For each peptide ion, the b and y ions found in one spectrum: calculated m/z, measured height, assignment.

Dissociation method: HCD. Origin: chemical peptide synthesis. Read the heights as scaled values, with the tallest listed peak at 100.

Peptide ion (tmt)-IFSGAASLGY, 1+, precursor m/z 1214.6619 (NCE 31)
[239.1026]=1 y2
[343.2543]=49 b1
[352.1867]=1 y3
[439.2187]=1 y4
[490.3227]=41 b2
[577.3547]=33 b3
[634.3762]=39 b4
[705.4133]=84 b5
[776.4504]=83 b6
[863.4824]=100 b7
[872.4149]=3 y9
[976.5665]=39 b8
[1033.5880]=30 b9

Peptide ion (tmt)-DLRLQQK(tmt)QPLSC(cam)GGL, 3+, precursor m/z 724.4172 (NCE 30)
[132.1019]=15 y1
[189.1234]=11 y2
[246.1448]=7 y3
[307.6948]=17 b3²⁺
[345.1971]=100 b1
[364.2368]=4 b4²⁺
[406.1755]=21 y4
[428.2661]=6 b5²⁺
[458.2812]=6 b2
[492.2954]=5 b6²⁺
[493.2075]=16 y5
[606.2916]=2 y6
[658.8633]=5 y10²⁺
[670.9244]=18 b7²⁺
[703.3444]=47 y7
[734.9537]=41 b8²⁺
[840.0220]=15 b10²⁺
[855.5250]=2 b5
[883.5381]=9 b11²⁺
[914.0272]=61 y14²⁺
[963.5534]=4 b12²⁺
[983.5836]=3 b6
[992.0641]=3 b13²⁺
[1020.5749]=2 b14²⁺

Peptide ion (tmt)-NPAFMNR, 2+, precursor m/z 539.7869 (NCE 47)
[175.1190]=63 y1
[284.1390]=2 y4²⁺
[289.1619]=9 y2
[344.2131]=100 b1
[420.2024]=10 y3
[441.2659]=17 b2
[512.3030]=62 b3
[567.2708]=10 y4
[638.3079]=6 y5
[659.3714]=21 b4
[735.3607]=21 y6
[790.4119]=1 b5

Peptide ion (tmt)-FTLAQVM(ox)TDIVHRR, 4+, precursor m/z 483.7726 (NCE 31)
[175.1190]=43 y1
[340.7194]=29 y5²⁺
[448.7567]=29 y7²⁺
[478.2863]=71 b2
[522.2744]=57 y8²⁺
[571.8086]=57 y9²⁺
[591.3704]=100 b3
[635.8379]=29 y10²⁺
[662.4075]=57 b4
[671.3564]=14 y11²⁺
[790.4661]=29 b5

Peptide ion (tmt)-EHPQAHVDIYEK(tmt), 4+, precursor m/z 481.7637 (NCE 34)
[248.6395]=4 b2²⁺
[310.4979]=2 b6³⁺
[334.6945]=3 y3²⁺
[359.2128]=9 b1
[361.1952]=5 b4²⁺
[376.2757]=42 y1
[381.8630]=55 b8³⁺
[396.7137]=8 b5²⁺
[419.5577]=1 b9³⁺
[465.2432]=27 b6²⁺
[496.2717]=24 b2
[505.3183]=55 y2
[514.7774]=9 b7²⁺
[572.2908]=100 b8²⁺
[628.8329]=10 b9²⁺
[668.3817]=25 y3
[721.3831]=4 b4
[781.4657]=3 y4
[792.4202]=7 b5
[896.4927]=1 y5

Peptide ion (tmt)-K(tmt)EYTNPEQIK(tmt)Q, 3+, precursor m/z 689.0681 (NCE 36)
[147.0764]=7 y1
[358.7390]=26 b2²⁺
[440.2707]=29 b3²⁺
[486.2898]=10 y6²⁺
[490.7945]=29 b4²⁺
[504.3343]=66 y2
[547.8160]=100 b5²⁺
[587.4281]=9 b1
[617.4184]=41 y3
[660.8636]=42 b7²⁺
[716.4707]=11 b2
[724.8929]=48 b8²⁺
[745.4769]=50 y4
[781.4349]=17 b9²⁺
[874.5195]=22 y5
[879.5340]=11 b3
[971.5723]=66 y6
[980.5817]=11 b4
[1085.6152]=13 y7
[1094.6246]=62 b5
[1186.6630]=8 y8
[1320.7200]=12 b7
[1448.7786]=8 b8

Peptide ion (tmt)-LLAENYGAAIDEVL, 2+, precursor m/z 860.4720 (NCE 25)
[132.1019]=4 y1
[231.1703]=20 y2
[343.2543]=4 b1
[360.2129]=2 y3
[456.3383]=6 b2
[475.2399]=4 y4
[527.3754]=7 b3
[588.3239]=2 y5
[656.4180]=11 b4
[770.4610]=26 b5
[933.5243]=31 b6
[990.5458]=22 b7
[1061.5829]=61 b8
[1132.6200]=100 b9
[1245.7041]=37 b10
[1360.7310]=11 b11
[1489.7736]=15 b12

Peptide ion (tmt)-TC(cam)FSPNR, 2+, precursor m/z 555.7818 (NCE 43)
[175.1190]=100 y1
[289.1619]=4 y2
[331.2179]=34 b1
[386.2146]=32 y3
[473.2467]=26 y4
[491.2485]=87 b2
[620.3151]=18 y5
[638.3170]=58 b3
[725.3490]=66 b4
[780.3458]=22 y6
[822.4017]=1 b5

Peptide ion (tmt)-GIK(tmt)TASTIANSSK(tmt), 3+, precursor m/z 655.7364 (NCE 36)
[287.1917]=6 b1
[376.2757]=37 y1
[379.2704]=10 b3²⁺
[400.2757]=6 b2
[429.7943]=14 b4²⁺
[463.3078]=33 y2
[465.3128]=30 b5²⁺
[508.8289]=44 b6²⁺
[550.3398]=61 y3
[559.3527]=100 b7²⁺
[615.8947]=69 b8²⁺
[651.4133]=59 b9²⁺
[664.3827]=53 y4
[708.4348]=29 b10²⁺
[735.4199]=69 y5
[751.9507]=11 b11²⁺
[783.4668]=3 y11²⁺
[795.4668]=4 b12²⁺
[840.0088]=3 y12²⁺
[848.5039]=13 y6
[929.6184]=3 b5
[949.5516]=7 y7
[1036.5836]=7 y8
[1107.6207]=3 y9
[1117.6981]=4 b7
[1208.6685]=4 y10

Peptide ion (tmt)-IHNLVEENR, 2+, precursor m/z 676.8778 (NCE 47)
[175.1190]=100 y1
[289.1619]=66 y2
[343.2543]=59 b1
[354.2237]=19 b4²⁺
[418.2045]=22 y3
[437.2249]=5 y7²⁺
[480.3132]=49 b2
[547.2471]=9 y4
[594.3561]=50 b3
[646.3155]=6 y5
[707.4402]=16 b4
[759.3995]=14 y6
[806.5086]=9 b5
[873.4424]=12 y7
[1010.5014]=12 y8

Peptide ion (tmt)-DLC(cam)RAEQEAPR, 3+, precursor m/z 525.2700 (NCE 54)
[175.1190]=52 y1
[272.1717]=21 y2
[343.2088]=22 y3
[345.1971]=100 b1
[387.7101]=12 b4²⁺
[423.2287]=2 b5²⁺
[458.2812]=31 b2
[472.2514]=6 y4
[487.7500]=11 b6²⁺
[551.7793]=3 b7²⁺
[600.3100]=8 y5
[615.3064]=1 y10²⁺
[618.3119]=13 b3
[800.3897]=5 y7

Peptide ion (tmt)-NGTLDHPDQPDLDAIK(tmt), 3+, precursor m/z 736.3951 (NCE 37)
[344.2131]=12 b1
[376.2757]=94 y1
[401.2346]=7 b2
[434.2297]=52 b6²⁺
[482.7561]=3 b7²⁺
[489.3598]=45 y2
[500.7975]=6 y7²⁺
[502.2823]=26 b3
[540.2696]=100 b8²⁺
[560.3969]=98 y3
[604.2989]=40 b9²⁺
[615.3663]=24 b4
[652.8253]=3 b10²⁺
[670.8666]=6 y10²⁺
[675.4238]=53 y4
[710.3387]=18 b11²⁺
[739.3961]=2 y11²⁺
[766.8807]=2 b12²⁺
[788.5079]=39 y5
[824.3942]=10 b13²⁺
[859.9128]=3 b14²⁺
[867.4522]=81 b6
[903.5349]=22 y6
[1000.5876]=96 y7
[1079.5319]=10 b8
[1128.6462]=6 y8
[1207.5905]=5 b9
[1243.6731]=6 y9
[1340.7260]=8 y10

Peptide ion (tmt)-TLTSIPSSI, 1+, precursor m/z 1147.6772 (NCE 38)
[219.1339]=2 y2
[306.1660]=1 y3
[331.2179]=34 b1
[403.2187]=6 y4
[444.3019]=30 b2
[545.3496]=56 b3
[632.3817]=100 b4
[745.4657]=14 b5
[929.5505]=1 b7

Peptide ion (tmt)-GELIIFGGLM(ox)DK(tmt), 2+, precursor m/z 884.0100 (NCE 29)
[287.1917]=6 b1
[376.2757]=100 y1
[416.2343]=31 b2
[491.3027]=12 y2
[529.3184]=38 b3
[638.3381]=6 y3
[642.4024]=80 b4
[751.4221]=2 y4
[755.4865]=72 b5
[808.4436]=10 y5
[865.4651]=40 y6
[902.5549]=43 b6
[959.5764]=14 b7
[1012.5335]=40 y7
[1016.5978]=8 b8
[1125.6176]=36 y8
[1129.6819]=11 b9
[1238.7017]=13 y9
[1276.7173]=2 b10
[1351.7856]=9 y10
[1391.7443]=27 b11